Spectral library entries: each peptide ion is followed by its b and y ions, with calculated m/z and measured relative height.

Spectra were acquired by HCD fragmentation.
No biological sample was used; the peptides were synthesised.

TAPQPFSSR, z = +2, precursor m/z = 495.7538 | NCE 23
173.09 5% = b2
175.12 3% = y1
270.14 1% = b3
297.16 1% = y5++
349.18 1% = y3
361.19 1% = y6++
398.20 1% = b4
409.71 100% = y7++
445.23 2% = y8++
593.30 23% = y5
721.36 1% = y6
818.42 12% = y7

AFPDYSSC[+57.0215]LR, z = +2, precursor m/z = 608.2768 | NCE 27
175.12 1% = y1
219.11 5% = b2
288.20 1% = y2
448.23 1% = y3
499.22 100% = y8++
535.27 4% = y4
572.76 3% = y9++
594.26 1% = b5
622.30 9% = y5
785.36 16% = y6
900.39 12% = y7
997.44 26% = y8

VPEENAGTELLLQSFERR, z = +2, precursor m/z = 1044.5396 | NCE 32
175.12 100% = y1
197.13 17% = b2
326.17 16% = b3
331.22 38% = y2
455.21 13% = b4
569.26 11% = b5
581.34 14% = y9++
640.29 19% = b6
694.36 10% = y5
724.90 15% = y12++
760.41 12% = y13++
817.44 84% = y14++
881.96 76% = y15++
927.41 18% = b9
935.51 8% = y7
946.48 41% = y16++
995.01 59% = y17++
1161.67 16% = y9
1913.96 9% = b17

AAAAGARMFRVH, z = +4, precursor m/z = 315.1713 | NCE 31
143.08 39% = b2
156.08 46% = y1
214.12 1% = b3
255.15 8% = y2
285.16 3% = b7++
325.18 1% = y8+++
348.86 5% = y9+++
396.21 7% = y11+++
411.25 3% = y3
423.23 2% = y6++
458.75 4% = y7++
487.26 69% = y8++
522.78 100% = y9++
558.30 45% = y10++
689.36 12% = y5
845.46 4% = y6

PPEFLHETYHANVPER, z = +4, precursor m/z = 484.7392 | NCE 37
175.12 80% = y1
195.11 13% = b2
304.16 7% = y2
361.19 13% = b6++
401.21 100% = y3
411.71 23% = y7++
425.71 12% = b7++
471.22 16% = b4
476.23 22% = b8++
479.56 8% = b12+++
500.28 33% = y4
557.76 10% = b9++
584.31 13% = b5
608.29 13% = y10++
614.33 62% = y5
626.29 12% = b10++
676.82 35% = y11++
685.36 62% = y6
721.37 10% = b6
822.42 18% = y7
871.42 22% = y14++
951.46 7% = b8
985.48 9% = y8
1086.53 14% = y9
1114.52 8% = b9
1215.58 10% = y10

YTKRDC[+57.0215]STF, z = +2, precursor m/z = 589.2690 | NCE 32
166.09 72% = y1
265.12 43% = b2
267.13 62% = y2
456.21 18% = b7++
457.21 25% = y7++
506.73 71% = b8++
507.74 47% = y8++
664.34 39% = b5
785.32 39% = y6
824.37 31% = b6
911.40 23% = b7
913.42 100% = y7
1012.45 24% = b8
1014.47 63% = y8

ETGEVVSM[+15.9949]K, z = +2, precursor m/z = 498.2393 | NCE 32
147.11 63% = y1
231.10 11% = b2
294.15 21% = y2
381.18 100% = y3
480.25 90% = y4
579.32 80% = y5
765.38 45% = y7
866.43 15% = y8

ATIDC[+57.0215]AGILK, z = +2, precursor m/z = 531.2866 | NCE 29
147.11 14% = y1
173.09 31% = b2
260.20 26% = y2
286.18 1% = b3
331.19 1% = y6++
373.28 5% = y3
388.70 1% = y7++
401.20 3% = b4
430.30 13% = y4
445.24 17% = y8++
495.77 3% = y9++
501.34 13% = y5
632.27 1% = b6
661.37 32% = y6
689.29 1% = b7
776.40 100% = y7
802.38 1% = b8
889.48 56% = y8
990.53 4% = y9

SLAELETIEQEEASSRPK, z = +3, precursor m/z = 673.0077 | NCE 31
147.11 14% = y1
201.12 60% = b2
244.17 12% = y2
272.16 20% = b3
401.20 9% = b4
516.26 4% = y9++
574.33 11% = y5
580.78 8% = y10++
637.32 9% = y11++
645.37 10% = y6
687.85 19% = y12++
752.37 31% = y13++
774.41 13% = y7
808.91 44% = y14++
873.43 28% = y15++
887.43 6% = b16++
903.45 13% = y8
908.95 100% = y16++
1031.51 14% = y9
1160.55 21% = y10
1273.64 5% = y11
1374.69 6% = y12

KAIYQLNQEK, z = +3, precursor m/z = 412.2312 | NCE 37
147.11 76% = y1
200.14 24% = b2
276.16 31% = y2
313.22 100% = b3
404.21 13% = y3
416.24 6% = b7++
476.29 79% = b4
518.26 31% = y4
604.35 16% = b5
631.34 33% = y5